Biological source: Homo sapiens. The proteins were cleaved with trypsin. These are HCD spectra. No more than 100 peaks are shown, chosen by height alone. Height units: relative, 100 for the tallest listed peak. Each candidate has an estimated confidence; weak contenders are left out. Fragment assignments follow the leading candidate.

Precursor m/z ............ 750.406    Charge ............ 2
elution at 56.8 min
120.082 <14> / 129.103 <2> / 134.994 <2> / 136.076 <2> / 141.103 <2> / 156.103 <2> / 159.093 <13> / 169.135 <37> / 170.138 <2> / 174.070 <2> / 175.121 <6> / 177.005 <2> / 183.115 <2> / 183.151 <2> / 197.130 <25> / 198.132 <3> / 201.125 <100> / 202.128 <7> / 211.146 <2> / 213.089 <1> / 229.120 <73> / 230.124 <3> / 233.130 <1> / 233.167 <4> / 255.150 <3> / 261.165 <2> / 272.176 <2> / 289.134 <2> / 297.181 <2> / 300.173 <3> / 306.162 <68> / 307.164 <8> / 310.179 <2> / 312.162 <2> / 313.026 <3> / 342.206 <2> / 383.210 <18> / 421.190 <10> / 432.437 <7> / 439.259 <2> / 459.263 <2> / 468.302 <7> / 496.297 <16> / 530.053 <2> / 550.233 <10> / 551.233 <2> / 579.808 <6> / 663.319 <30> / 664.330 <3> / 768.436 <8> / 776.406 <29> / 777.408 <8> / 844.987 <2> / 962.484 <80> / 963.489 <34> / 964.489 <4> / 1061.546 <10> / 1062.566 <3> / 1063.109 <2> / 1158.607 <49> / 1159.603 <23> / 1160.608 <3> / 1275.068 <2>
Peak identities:
175.12	y1 +R
306.16	y2 +M
421.19	y3 +D
550.23	y4 +E
663.32	y5 +L
776.41	y6 +L
962.48	y7 +W
1061.55	y8 +V
1158.61	y9 +P
579.81	y9^2
229.12	b2 +DL
342.21	b3 +L
439.26	b4 +P
289.13	y2-NH3
201.13	a2
169.14	internal PV-CO
183.15	internal LP-CO
197.13	internal PV
211.15	internal LP
272.18	internal WL-CO
300.17	internal WL
383.21	internal PVW
496.30	internal LPVW
159.09	immonium W
170.14	internal PV-CO M+1
198.13	internal PV M+1
202.13	a2 M+1
230.12	b2 M+1
307.16	y2 M+1
551.23	y4 M+1
777.41	y6 M+1
963.49	y7 M+1
964.49	y7 M+2
1159.60	y9 M+1
1160.61	y9 M+2
Rank 1: DLLPVWLLEDMR
ID confidence: 99%
Lower-ranked matches: none found
Modified residues: none
Molecular formula: C69H110N16O19S
Intensity explained: 89%
Bonds covered: 10 of 11
From protein: Ankyrin repeat domain-containing protein 9 (ANKRD9, Q96BM1)
Measured neutral mass: 1498.797 Da
Order not shown by the fragments: D1-L2